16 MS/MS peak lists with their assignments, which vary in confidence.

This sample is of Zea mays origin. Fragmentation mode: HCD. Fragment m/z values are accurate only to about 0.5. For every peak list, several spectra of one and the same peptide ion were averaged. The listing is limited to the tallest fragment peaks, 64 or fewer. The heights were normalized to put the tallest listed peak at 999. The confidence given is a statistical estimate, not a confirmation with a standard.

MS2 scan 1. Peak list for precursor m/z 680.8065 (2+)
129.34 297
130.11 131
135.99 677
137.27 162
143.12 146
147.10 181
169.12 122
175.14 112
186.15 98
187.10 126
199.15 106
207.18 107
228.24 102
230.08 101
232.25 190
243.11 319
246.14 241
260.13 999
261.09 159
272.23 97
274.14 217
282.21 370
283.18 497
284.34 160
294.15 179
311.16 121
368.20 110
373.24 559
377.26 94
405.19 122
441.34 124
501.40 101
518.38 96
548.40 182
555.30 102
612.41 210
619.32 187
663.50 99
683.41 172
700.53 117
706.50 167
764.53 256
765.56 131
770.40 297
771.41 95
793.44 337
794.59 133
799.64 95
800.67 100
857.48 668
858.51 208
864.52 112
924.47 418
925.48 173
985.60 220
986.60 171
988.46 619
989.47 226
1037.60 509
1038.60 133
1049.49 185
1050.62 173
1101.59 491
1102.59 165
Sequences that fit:
- VC[+57.0215]LMSSAGNFM[+15.9949]K - secure
Intensity explained: 39%
Backbone bonds with an ion: 10 of 11
Peak assignments: 147.10 y1; 232.25 a2; 260.13 b2; 294.15 y2; 373.24 b3; 441.34 y3; 555.30 y4; 612.41 y5; 683.41 y6; 770.40 y7; 771.41 y7 M+1; 857.48 y8; 858.51 y8 M+1; 988.46 y9; 989.47 y9 M+1; 1049.49 b10-H2O; 1101.59 y10; 1102.59 y10 M+1

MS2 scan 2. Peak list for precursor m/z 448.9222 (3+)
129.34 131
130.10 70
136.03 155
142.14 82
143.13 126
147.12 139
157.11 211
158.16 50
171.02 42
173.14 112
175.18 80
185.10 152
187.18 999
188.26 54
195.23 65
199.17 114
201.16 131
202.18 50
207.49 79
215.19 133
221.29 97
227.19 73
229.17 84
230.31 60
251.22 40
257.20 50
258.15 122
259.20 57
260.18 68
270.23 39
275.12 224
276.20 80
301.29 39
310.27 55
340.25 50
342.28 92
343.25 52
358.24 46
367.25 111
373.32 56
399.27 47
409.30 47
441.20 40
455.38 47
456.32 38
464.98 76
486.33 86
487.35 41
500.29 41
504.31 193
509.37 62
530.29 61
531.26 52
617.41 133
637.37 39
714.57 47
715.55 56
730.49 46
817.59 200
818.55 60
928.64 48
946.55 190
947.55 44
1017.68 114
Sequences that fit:
- TILAESLLHGYK - secure
Intensity explained: 43%
Backbone bonds with an ion: 9 of 11
Peak assignments: 136.03 immonium Y; 147.12 y1; 187.18 a2; 215.19 b2; 367.25 y3; 399.27 b4; 409.30 y7(2+); 486.33 y4-H2O; 504.31 y4; 617.41 y5; 730.49 y6; 817.59 y7; 818.55 y7 M+1; 946.55 y8; 947.55 y8 M+1; 1017.68 y9

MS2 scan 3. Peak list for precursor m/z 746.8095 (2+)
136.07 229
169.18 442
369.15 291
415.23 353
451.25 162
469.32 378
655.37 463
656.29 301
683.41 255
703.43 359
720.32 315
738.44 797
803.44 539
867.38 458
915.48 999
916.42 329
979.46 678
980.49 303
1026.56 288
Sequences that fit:
- VDGNQIM[+15.9949]DM[+15.9949]YM[+15.9949]K - uncertain
Peak assignments: 136.07 immonium Y; 369.15 b4-NH3; 979.46 y7; 980.49 y7 M+1

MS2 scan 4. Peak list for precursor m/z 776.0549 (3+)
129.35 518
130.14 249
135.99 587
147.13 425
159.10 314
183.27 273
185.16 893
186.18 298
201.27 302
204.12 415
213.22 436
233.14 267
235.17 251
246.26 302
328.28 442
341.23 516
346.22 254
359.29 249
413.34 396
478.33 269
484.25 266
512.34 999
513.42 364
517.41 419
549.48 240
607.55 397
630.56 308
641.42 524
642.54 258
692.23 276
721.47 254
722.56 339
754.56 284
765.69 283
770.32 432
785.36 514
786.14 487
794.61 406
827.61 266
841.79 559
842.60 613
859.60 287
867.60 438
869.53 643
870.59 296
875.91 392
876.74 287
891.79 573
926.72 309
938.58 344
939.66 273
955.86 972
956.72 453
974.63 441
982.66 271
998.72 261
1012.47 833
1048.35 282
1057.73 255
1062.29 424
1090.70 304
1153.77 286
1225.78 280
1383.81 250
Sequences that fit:
- VLDFTYGFGTAN[+0.9840]TALIYHHGK - secure
Intensity explained: 37%
Backbone bonds with an ion: 15 of 20
Peak assignments: 135.99 immonium Y; 147.13 y1; 185.16 a2; 204.12 y2; 213.22 b2; 328.28 b3; 341.23 y3; 478.33 y4; 641.42 y5; 642.54 y5 M+1; 692.23 y13(2+); 721.47 b14-H2O(2+) or b6-H2O; 754.56 y6; 770.32 parent-H2O(3+); 794.61 y15(2+); 867.60 y7; 875.91 y16(2+); 926.72 y17(2+); 938.58 y8; 1057.73 y19(2+); 1062.29 b19(2+); 1090.70 b20(2+); 1225.78 y11; 1383.81 y13

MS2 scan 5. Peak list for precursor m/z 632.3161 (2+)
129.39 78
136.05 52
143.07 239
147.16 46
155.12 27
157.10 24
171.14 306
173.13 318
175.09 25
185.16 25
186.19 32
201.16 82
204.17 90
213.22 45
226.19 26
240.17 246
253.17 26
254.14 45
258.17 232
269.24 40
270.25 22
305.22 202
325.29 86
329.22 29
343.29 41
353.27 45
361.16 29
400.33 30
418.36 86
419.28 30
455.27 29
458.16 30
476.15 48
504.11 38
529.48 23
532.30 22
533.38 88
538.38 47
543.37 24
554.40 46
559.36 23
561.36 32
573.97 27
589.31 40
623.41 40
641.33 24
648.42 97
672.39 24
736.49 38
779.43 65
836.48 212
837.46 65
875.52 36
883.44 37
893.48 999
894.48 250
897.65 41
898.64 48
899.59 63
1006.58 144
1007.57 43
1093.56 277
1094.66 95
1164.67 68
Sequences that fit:
- VASLGGMDDITGK - secure
Intensity explained: 70%
Backbone bonds with an ion: 12 of 12
Peak assignments: 143.07 a2; 147.16 y1; 171.14 b2; 186.19 y2-H2O; 204.17 y2; 240.17 b3-H2O; 258.17 b3; 305.22 y3; 343.29 a4; 353.27 b4-H2O; 418.36 y4; 419.28 y4 M+1; 533.38 y5; 623.41 parent-H2O(2+); 648.42 y6; 779.43 y7; 836.48 y8; 837.46 y8 M+1; 875.52 y9-H2O; 893.48 y9; 894.48 y9 M+1; 1006.58 y10; 1007.57 y10 M+1; 1093.56 y11; 1094.66 y11 M+1; 1164.67 y12

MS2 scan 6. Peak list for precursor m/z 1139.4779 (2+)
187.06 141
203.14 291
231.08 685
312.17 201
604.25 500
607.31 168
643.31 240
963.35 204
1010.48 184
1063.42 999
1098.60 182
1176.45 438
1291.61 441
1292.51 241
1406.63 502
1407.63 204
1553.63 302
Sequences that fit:
- TEIM[+15.9949]SM[+15.9949]FDDLTQDDQDSVR - probable
Intensity explained: 78%
Backbone bonds with an ion: 7 of 18
Peak assignments: 203.14 a2; 231.08 b2; 604.25 y5; 1063.42 y9; 1176.45 y10; 1291.61 y11; 1292.51 y11 M+1; 1406.63 y12; 1407.63 y12 M+1; 1553.63 y13

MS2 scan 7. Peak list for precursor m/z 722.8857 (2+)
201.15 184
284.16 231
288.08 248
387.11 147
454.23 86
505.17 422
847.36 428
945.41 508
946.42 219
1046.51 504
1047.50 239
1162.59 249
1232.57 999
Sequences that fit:
- VLADTVLDISGGER - probable
Intensity explained: 70%
Backbone bonds with an ion: 5 of 13
Peak assignments: 284.16 b3; 505.17 y5; 945.41 y9; 946.42 y9 M+1; 1046.51 y10; 1047.50 y10 M+1; 1232.57 y12

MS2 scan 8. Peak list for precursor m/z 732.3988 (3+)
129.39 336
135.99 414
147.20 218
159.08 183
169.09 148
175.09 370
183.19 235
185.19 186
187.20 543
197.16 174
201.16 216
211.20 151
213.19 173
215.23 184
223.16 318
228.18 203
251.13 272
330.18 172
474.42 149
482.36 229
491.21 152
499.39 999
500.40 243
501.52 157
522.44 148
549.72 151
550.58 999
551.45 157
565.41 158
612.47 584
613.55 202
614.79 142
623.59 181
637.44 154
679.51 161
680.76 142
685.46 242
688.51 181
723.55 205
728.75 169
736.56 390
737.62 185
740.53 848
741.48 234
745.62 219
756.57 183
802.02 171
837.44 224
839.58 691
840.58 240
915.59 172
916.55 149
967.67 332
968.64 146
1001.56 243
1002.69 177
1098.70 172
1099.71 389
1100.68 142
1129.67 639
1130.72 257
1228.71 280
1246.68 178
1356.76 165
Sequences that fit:
- TLDIGHVTYEVQVQLPQVR - secure
Intensity explained: 52%
Backbone bonds with an ion: 12 of 18
Peak assignments: 135.99 immonium Y; 175.09 y1; 187.20 a2; 197.16 b2-H2O; 215.23 b2; 330.18 b3; 482.36 b5-H2O or y4-NH3; 499.39 y4; 565.41 b10(2+); 612.47 y5; 613.55 y5 M+1; 637.44 b6; 728.75 b13(2+); 736.56 b7; 737.62 b7 M+1; 740.53 y6; 741.48 y6 M+1; 837.44 b8; 839.58 y7; 840.58 y7 M+1; 967.67 y8; 968.64 y8 M+1; 1129.67 b10; 1130.72 b10 M+1; 1228.71 b11; 1356.76 b12

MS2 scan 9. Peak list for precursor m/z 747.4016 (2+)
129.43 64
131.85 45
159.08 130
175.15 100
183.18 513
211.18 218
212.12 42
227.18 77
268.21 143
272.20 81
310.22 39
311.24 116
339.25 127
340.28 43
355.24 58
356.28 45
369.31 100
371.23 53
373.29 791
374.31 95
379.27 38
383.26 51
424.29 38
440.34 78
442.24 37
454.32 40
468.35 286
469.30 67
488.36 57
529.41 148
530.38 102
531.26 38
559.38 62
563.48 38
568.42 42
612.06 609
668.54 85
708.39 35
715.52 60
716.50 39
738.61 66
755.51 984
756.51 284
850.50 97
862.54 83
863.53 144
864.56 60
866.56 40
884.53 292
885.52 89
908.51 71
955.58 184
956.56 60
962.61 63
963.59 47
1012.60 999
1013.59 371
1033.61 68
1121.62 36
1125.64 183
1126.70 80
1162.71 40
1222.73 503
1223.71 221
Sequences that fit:
- SALPIGAEPVADPTR - secure
Intensity explained: 66%
Backbone bonds with an ion: 11 of 14
Peak assignments: 159.08 b2; 175.15 y1; 272.20 b3; 355.24 y3-H2O; 369.31 b4; 373.29 y3; 374.31 y3 M+1; 454.32 a5; 488.36 y4; 559.38 y5; 563.48 y11(2+); 612.06 y12(2+); 668.54 y13(2+); 755.51 y7; 756.51 y7 M+1; 866.56 y8-H2O; 884.53 y8; 885.52 y8 M+1; 955.58 y9; 956.56 y9 M+1; 1012.60 y10; 1013.59 y10 M+1; 1121.62 b12; 1125.64 y11; 1126.70 y11 M+1; 1222.73 y12; 1223.71 y12 M+1

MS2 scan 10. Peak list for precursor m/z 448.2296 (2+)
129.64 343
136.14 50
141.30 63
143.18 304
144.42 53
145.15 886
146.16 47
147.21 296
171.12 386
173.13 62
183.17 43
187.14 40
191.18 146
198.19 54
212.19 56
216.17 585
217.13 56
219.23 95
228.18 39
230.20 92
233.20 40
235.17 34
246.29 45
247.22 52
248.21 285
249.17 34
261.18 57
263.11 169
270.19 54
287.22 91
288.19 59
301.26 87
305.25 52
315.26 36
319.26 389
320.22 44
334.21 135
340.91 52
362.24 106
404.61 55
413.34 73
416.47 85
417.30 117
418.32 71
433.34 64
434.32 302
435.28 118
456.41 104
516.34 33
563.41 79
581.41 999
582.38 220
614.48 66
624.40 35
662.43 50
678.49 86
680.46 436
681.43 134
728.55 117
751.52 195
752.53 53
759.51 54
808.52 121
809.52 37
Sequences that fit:
- SGAVFDATK - secure
Intensity explained: 62%
Backbone bonds with an ion: 8 of 8
Peak assignments: 145.15 b2; 147.21 y1; 198.19 b3-H2O; 216.17 b3; 230.20 y2-H2O; 248.21 y2; 287.22 a4; 301.26 y3-H2O; 315.26 b4; 319.26 y3; 340.91 y6(2+); 417.30 y4-NH3; 434.32 y4; 435.28 y4 M+1; 563.41 y5-H2O; 581.41 y5; 582.38 y5 M+1; 662.43 y6-H2O; 680.46 y6; 681.43 y6 M+1; 751.52 y7; 752.53 y7 M+1; 808.52 y8; 809.52 y8 M+1

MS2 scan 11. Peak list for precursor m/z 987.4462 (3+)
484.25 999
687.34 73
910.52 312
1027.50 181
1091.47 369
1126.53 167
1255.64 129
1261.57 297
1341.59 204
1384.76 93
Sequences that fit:
- SEASEEEDASAAAAAGEEEDTGAQVAPIVR - uncertain
Peak assignments: 484.25 y4; 910.52 y9; 1091.47 y23-H2O(2+) or y23-NH3(2+); 1126.53 y11; 1255.64 y12; 1384.76 y13

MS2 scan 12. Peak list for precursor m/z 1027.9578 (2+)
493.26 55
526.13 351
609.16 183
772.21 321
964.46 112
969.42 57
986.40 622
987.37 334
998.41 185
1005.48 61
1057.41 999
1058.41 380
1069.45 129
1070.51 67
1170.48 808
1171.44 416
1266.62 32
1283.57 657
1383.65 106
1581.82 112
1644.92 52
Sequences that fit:
- SEGHDM[+15.9949]VIIAGSEYGSGSSR - probable
Intensity explained: 90%
Backbone bonds with an ion: 6 of 19
Peak assignments: 493.26 y5; 526.13 b5; 772.21 b7; 969.42 y10-NH3; 986.40 y10; 987.37 y10 M+1; 998.41 b9; 1057.41 y11; 1058.41 y11 M+1; 1069.45 b10; 1070.51 b10 M+1; 1170.48 y12; 1171.44 y12 M+1; 1266.62 y13-NH3; 1283.57 y13

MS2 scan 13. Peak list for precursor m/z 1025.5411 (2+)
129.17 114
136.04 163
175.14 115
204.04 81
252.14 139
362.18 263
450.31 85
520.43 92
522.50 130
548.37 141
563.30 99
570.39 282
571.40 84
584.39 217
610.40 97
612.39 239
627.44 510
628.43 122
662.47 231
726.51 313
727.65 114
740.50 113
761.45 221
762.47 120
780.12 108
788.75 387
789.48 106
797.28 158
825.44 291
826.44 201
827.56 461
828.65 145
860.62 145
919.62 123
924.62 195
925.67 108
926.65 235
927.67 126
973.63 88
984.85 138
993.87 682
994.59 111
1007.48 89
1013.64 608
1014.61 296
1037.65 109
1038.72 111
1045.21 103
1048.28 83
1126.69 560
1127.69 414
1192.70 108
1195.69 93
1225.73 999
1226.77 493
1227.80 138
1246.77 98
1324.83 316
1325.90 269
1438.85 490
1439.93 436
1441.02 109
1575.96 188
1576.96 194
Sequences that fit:
- VDM[+15.9949]IHNVVISVSIGPPNSR - secure
Intensity explained: 71%
Backbone bonds with an ion: 14 of 18
Peak assignments: 175.14 y1; 362.18 b3; 570.39 y5; 571.40 y5 M+1; 584.39 a5; 610.40 y6-NH3; 612.39 b5; 627.44 y6; 628.43 y6 M+1; 726.51 b6; 727.65 b6 M+1; 740.50 y7; 788.75 y15(2+); 789.48 b15(2+); 825.44 b7; 826.44 b7 M+1; 827.56 y8; 828.65 y8 M+1; 924.62 b8; 925.67 b8 M+1; 926.65 y9; 927.67 y9 M+1; 1013.64 y10; 1014.61 y10 M+1; 1037.65 b9; 1126.69 y11; 1127.69 y11 M+1; 1225.73 y12; 1226.77 y12 M+1; 1324.83 y13; 1325.90 y13 M+1; 1438.85 y14; 1439.93 y14 M+1; 1575.96 y15; 1576.96 y15 M+1

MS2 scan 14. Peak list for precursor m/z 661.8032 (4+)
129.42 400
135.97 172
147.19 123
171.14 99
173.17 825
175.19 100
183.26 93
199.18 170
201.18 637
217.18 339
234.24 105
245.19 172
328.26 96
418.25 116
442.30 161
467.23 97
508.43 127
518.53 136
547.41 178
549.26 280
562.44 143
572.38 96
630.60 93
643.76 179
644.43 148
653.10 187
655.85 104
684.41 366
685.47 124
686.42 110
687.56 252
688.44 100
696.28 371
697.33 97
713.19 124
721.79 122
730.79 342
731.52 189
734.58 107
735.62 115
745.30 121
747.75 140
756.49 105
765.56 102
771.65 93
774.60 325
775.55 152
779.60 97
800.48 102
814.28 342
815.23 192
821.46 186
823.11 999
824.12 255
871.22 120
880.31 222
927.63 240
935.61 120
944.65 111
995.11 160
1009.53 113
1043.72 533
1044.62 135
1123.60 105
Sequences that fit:
- TVLPFPTEN[+0.9840]PSSSYNSTHHENER - probable
- TVLPFPTENPSSSYN[+0.9840]STHHENER - outside chance
Intensity explained: 47%
Backbone bonds with an ion: 15 of 22
Peak assignments, taking the likeliest candidate: 135.97 immonium Y; 173.17 a2; 175.19 y1; 183.26 b2-H2O; 201.18 b2; 418.25 y3; 547.41 y4; 562.44 y9(2+); 630.60 y16(3+); 684.41 y5; 685.47 y5 M+1; 687.56 y11(2+); 730.79 y12(2+); 756.49 b7; 774.60 y13(2+); 821.46 y6; 823.11 y14(2+); 880.31 y15(2+); 1009.53 y8; 1043.72 y18(2+); 1123.60 y9

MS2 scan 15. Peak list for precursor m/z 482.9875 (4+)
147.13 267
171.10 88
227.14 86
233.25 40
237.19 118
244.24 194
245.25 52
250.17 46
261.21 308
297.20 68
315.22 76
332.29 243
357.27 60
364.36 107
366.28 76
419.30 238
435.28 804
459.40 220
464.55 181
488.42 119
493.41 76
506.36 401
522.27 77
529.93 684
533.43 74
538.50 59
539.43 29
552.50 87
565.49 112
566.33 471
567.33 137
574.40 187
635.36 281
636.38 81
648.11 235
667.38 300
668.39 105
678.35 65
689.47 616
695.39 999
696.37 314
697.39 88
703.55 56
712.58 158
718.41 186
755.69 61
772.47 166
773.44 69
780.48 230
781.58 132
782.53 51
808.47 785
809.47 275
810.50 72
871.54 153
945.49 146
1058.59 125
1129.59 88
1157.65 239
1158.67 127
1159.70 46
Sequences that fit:
- RYDMELHLVHESSANK - secure
Intensity explained: 73%
Backbone bonds with an ion: 13 of 15
Peak assignments: 147.13 y1; 244.24 y2-NH3; 261.21 y2; 315.22 y3-NH3; 332.29 y3; 419.30 y4; 435.28 b3; 488.42 y5-H2O; 506.36 y5; 529.93 b8(2+); 552.50 y10-H2O(2+); 566.33 b4; 567.33 b4 M+1; 635.36 y6; 636.38 y6 M+1; 648.11 b10(2+); 667.38 a5; 678.35 b5-NH3; 695.39 b5; 696.37 b5 M+1; 703.55 b11-H2O(2+); 712.58 b11(2+); 772.47 y7; 773.44 y7 M+1; 780.48 a6; 808.47 b6; 809.47 b6 M+1; 871.54 y8; 945.49 b7; 1058.59 b8; 1157.65 b9; 1158.67 b9 M+1

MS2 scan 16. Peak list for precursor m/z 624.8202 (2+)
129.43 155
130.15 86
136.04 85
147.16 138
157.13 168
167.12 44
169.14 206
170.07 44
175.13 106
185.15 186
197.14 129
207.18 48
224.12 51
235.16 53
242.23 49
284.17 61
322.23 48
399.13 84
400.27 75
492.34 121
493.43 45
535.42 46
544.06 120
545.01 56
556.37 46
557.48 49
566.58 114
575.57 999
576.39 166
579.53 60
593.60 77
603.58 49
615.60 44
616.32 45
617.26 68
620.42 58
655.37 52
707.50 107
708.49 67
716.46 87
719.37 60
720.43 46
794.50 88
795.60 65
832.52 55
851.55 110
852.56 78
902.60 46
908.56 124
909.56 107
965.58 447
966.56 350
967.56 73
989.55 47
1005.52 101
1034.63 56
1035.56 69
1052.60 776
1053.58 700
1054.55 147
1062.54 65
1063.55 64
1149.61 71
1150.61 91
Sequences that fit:
- VPSGGGSSQGLFR - secure
Intensity explained: 52%
Backbone bonds with an ion: 11 of 12
Peak assignments: 157.13 y1-H2O; 169.14 a2; 175.13 y1; 197.14 b2; 284.17 b3; 322.23 y2; 492.34 y4; 493.43 y4 M+1; 566.58 y12-H2O(2+); 575.57 y12(2+); 620.42 y5; 707.50 y6; 794.50 y7; 851.55 y8; 908.56 y9; 965.58 y10; 966.56 y10 M+1; 1034.63 y11-H2O; 1035.56 y11-NH3; 1052.60 y11; 1149.61 y12